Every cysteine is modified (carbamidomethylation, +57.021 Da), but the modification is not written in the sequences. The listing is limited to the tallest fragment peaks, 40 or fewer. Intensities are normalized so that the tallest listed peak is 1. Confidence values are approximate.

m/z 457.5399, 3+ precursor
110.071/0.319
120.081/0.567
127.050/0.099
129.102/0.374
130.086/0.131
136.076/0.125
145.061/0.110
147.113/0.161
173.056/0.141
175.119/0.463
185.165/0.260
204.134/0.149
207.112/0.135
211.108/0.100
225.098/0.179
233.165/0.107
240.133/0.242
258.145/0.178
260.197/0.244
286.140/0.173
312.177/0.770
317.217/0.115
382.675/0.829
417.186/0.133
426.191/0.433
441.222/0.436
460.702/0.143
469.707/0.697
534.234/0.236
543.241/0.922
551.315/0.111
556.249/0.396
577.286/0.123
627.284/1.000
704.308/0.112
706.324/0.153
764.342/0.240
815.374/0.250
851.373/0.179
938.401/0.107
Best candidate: N(deam)GLFSSHADEHR
Conf.: near certain, 99%
Other contenders: none close
PTMs: deamidation on N1
Protein match: Ectonucleoside triphosphate diphosphohydrolase 7 (ENTPD7, Q9NQZ7)
Protein positions: 461-472
Taxon: Homo sapiens
Residues the ladder does not order: N1-G2
Assigned peaks: H immonium (110.071); F immonium (120.081); a2 (145.061); b2 (173.056); y1 (175.119); int(SH) (225.098); a3 (258.145); b3 (286.140); y2 (312.177); y6²⁺ (382.675); y7-H2O²⁺ (417.186); y7²⁺ (426.191); y3 (441.222); y8-H2O²⁺ (460.702); y8²⁺ (469.707); y9-H2O²⁺ (534.234); y9²⁺ (543.241); y4 (556.249); y5 (627.284); y6 (764.342); b8 (815.374); y7 (851.373); y8 (938.401)

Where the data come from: The specimen is from Homo sapiens. The digesting enzyme was trypsin. How were the ions fragmented? By HCD.